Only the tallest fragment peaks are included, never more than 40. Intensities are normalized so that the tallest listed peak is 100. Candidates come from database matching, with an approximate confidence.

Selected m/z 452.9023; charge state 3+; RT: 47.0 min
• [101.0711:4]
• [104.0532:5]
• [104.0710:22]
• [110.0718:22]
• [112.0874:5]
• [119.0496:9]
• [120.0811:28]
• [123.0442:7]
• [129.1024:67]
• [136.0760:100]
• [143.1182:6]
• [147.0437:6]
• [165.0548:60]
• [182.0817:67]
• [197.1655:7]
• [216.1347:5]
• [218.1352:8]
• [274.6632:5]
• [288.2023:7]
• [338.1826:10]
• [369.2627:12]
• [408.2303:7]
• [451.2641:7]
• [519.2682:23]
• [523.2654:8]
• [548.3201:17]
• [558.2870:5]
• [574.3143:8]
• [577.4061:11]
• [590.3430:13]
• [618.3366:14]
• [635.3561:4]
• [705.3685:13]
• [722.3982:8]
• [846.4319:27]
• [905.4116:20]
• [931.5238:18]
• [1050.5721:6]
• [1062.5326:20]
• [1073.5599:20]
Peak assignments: 101.0711 = immonium Q; 112.0874 = immonium R-17; 120.0811 = immonium F; 136.0760 = immonium Y; 182.0817 = y1; 408.2303 = b7-18(2+); 519.2682 = b4; 590.3430 = a5; 618.3366 = b5; 705.3685 = b6; 1062.5326 = b9
Candidate: RFSQVSKNDLY
Confidence in the match: 0.99
Modifications: none
Molecular formula: C60H93N17O19
Mass error: +1.3 ppm
Bonds covered: 5 of 10
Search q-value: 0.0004
Protein match: Acid-sensing ion channel 1 (ASIC1, P78348)
Residues: 99-109
Protein's organism: Homo sapiens
Residues the ladder does not order: R1-Q4, K7-D9

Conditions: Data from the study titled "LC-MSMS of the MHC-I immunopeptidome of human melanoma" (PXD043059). The sample material stems from Homo sapiens. Experimental condition: extract: MHC class I immunoprecipitated peptides. The peptides under study were measured in the absence of a protease digestion step. Data were collected on orbitrap.